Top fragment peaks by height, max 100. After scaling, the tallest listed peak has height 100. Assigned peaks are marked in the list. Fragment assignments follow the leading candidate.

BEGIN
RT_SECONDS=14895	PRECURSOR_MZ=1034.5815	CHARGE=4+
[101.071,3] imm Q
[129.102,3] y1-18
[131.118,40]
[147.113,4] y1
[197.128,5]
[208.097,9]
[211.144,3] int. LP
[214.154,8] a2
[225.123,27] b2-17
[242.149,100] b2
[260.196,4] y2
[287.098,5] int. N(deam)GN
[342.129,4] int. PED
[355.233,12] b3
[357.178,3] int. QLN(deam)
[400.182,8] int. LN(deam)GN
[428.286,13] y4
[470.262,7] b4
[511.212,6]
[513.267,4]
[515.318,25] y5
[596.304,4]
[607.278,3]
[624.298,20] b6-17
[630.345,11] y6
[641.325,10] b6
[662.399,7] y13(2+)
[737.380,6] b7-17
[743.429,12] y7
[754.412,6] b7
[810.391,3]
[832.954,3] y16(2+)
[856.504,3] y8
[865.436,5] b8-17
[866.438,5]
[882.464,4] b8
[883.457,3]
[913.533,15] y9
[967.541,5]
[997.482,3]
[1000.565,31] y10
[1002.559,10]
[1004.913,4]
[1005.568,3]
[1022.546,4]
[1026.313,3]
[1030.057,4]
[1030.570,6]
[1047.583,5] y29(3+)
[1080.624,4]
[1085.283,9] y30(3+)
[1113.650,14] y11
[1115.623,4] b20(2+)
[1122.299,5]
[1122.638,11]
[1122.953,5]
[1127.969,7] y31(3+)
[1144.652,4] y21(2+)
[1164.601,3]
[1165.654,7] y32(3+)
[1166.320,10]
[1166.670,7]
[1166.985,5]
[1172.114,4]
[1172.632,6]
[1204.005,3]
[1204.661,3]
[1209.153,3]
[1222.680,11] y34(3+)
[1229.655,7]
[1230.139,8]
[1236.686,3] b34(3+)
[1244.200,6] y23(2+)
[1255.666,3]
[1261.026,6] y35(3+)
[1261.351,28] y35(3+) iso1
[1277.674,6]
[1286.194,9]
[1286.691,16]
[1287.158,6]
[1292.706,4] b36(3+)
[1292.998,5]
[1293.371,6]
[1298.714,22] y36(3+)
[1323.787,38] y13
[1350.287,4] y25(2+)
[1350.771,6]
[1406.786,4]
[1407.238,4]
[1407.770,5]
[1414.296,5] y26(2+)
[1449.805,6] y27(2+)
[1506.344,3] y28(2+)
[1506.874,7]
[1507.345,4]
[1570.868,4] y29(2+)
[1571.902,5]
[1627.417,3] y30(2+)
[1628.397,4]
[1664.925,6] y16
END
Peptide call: LQLN(deam)GNLQLELAQVLAQERPKLPEDPLLSGLLDSPALK
Estimated probability: 98%
Not ruled out: none in contention
Modified residues: deamidation on N4 | Molecular formula: C185H312N48O58 | Theoretical neutral mass: 4134.2940 Da | Protein: Fatty acid synthase (FASN, P49327) | Residues: 1188-1225 | Organism: Homo sapiens | Neutral mass: 4134.297 Da

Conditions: Sample organism: Homo sapiens. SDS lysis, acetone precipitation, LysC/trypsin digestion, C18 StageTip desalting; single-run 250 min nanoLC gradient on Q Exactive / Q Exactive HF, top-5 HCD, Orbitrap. Conditions of this sample: material: cell line; strain: OVCA433. The peptides result from digestion with trypsin. Dissociation method: HCD.